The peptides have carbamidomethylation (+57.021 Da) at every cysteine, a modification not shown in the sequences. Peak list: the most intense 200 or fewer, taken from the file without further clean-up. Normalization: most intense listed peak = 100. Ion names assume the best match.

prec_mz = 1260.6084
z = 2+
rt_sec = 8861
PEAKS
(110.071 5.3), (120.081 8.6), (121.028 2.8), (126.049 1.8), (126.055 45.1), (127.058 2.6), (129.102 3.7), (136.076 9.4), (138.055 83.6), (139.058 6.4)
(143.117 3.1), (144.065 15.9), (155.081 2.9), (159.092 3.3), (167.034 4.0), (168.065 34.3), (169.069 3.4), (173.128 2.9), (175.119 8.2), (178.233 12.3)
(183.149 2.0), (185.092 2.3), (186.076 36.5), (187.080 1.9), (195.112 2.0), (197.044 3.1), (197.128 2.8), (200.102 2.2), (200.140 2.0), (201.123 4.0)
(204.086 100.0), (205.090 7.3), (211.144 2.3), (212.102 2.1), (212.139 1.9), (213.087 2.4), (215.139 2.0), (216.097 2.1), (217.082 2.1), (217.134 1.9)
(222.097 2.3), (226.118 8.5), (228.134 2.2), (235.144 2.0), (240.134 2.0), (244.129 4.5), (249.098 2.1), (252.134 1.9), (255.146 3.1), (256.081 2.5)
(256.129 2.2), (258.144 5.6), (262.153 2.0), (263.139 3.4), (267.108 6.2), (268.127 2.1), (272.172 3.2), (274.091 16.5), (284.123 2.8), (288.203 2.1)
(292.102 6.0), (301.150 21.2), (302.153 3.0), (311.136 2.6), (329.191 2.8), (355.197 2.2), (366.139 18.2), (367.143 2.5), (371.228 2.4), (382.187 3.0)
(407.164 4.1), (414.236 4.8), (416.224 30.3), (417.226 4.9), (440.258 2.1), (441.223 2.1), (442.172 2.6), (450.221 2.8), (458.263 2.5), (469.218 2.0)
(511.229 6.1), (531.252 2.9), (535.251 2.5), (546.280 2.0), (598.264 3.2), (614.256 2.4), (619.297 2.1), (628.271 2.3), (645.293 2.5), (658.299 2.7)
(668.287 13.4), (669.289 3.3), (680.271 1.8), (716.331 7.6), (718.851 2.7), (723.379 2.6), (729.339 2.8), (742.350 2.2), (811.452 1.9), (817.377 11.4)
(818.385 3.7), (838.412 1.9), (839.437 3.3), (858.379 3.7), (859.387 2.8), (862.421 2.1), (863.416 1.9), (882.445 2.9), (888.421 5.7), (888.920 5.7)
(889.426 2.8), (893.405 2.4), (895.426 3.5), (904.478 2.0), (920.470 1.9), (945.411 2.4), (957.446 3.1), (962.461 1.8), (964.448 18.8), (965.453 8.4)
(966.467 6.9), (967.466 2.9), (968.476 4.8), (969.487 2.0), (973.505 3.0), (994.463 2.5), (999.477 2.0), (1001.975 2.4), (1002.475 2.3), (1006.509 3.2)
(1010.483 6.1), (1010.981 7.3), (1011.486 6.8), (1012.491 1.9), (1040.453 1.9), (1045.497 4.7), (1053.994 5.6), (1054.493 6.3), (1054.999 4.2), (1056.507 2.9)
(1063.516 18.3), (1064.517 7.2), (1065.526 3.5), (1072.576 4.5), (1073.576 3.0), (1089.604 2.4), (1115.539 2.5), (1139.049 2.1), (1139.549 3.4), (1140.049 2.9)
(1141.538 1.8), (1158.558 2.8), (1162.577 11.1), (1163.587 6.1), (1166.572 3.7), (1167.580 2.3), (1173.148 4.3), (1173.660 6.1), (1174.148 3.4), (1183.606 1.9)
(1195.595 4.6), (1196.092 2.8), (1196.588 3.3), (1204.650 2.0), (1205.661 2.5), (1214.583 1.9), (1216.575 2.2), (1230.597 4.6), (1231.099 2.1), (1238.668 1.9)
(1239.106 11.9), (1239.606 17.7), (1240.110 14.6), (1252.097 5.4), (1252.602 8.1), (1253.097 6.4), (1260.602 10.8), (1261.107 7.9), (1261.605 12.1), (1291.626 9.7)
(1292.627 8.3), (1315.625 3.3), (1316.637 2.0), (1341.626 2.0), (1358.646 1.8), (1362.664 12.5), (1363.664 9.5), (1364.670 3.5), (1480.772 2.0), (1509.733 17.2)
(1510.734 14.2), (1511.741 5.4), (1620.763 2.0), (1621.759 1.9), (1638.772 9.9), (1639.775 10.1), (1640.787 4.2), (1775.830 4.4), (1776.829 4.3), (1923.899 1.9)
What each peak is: 175.119 [y1] | 272.172 [y2] | 329.191 [y3] | 416.224 [y4] | 531.252 [y5] | 645.293 [y6] | 716.331 [y7] | 817.377 [y8] | 964.448 [y9] | 1063.516 [y10] | 1162.577 [y11] | 1291.626 [y12] | 1362.664 [y13] | 1509.733 [y14] | 1638.772 [y15] | 1775.830 [y16] | 888.421 [y16^2] | 1010.483 [y18^2] | 1053.994 [y19^2] | 1139.049 [y21^2] | 1195.595 [y22^2] | 244.129 [b2] | 301.150 [b3] | 414.236 [b4] | 882.445 [b8] | 1158.558 [b10] | 1358.646 [b12] | 255.146 [y2-NH3] | 628.271 [y6-NH3] | 1045.497 [y10-H2O] | 1620.763 [y15-H2O] | 1001.975 [y18-NH3^2] | 226.118 [b2-H2O] | 1252.097 [precursor-NH3^2] | 1260.602 [precursor^2] | 240.134 [int(GIS-H2O)] | 258.144 [int(GIS)] | 355.197 [int(GISP)] | 371.228 [int(LGIS)] | 382.187 [int(PFH)] | 469.218 [int(SPFH)] | 511.229 [int(PFHE)] | 658.299 [int(PFHEF)] | 729.339 [int(PFHEFA)] | 110.071 [immonium H] | 120.081 [immonium F] | 302.153 [b3 M+1] | 417.226 [y4 M+1] | 818.385 [y8 M+1] | 888.920 [y16^2 M+1] | 889.426 [y16^2 M+2] | 965.453 [y9 M+1] | 1002.475 [y18-NH3^2 M+1] | 1010.981 [y18^2 M+1] | 1011.486 [y18^2 M+2] | 1054.493 [y19^2 M+1] | 1054.999 [y19^2 M+2] | 1064.517 [y10 M+1] | 1065.526 [y10 M+2] | 1139.549 [y21^2 M+1] | 1140.049 [y21^2 M+2] | 1163.587 [y11 M+1] | 1196.092 [y22^2 M+1] | 1196.588 [y22^2 M+2] | 1252.602 [precursor-NH3^2 M+1] | 1253.097 [precursor-NH3^2 M+2] | 1261.107 [precursor^2 M+1] | 1261.605 [precursor^2 M+2] | 1292.627 [y12 M+1] | 1363.664 [y13 M+1] | 1364.670 [y13 M+2] | 1510.734 [y14 M+1] | 1511.741 [y14 M+2] | 1621.759 [y15-H2O M+1] | 1639.775 [y15 M+1] | 1640.787 [y15 M+2] | 1776.829 [y16 M+1]
Peptide call: (+43.01)-SLGISPFHEFAEVVFTANDSGPR
Probability: 0.90
Error: -2.3 ppm
Explained intensity: 40%
Protein: Transthyretin (TTR, O46375)

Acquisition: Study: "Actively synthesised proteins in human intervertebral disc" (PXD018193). The material is from Homo sapiens. Sample details: material: annulus fibrosus; treatment: ex vivo explant culture with heavy arginine and lysine in hypoxia (1% oxygen); time: 7 days; medium: arginine- and lysine-free alpha-MEM with 10% dialysed FBS, Arg6 and Lys4. Proteolytic enzyme: trypsin. Instrument: Orbitrap Fusion Lumos, HCD.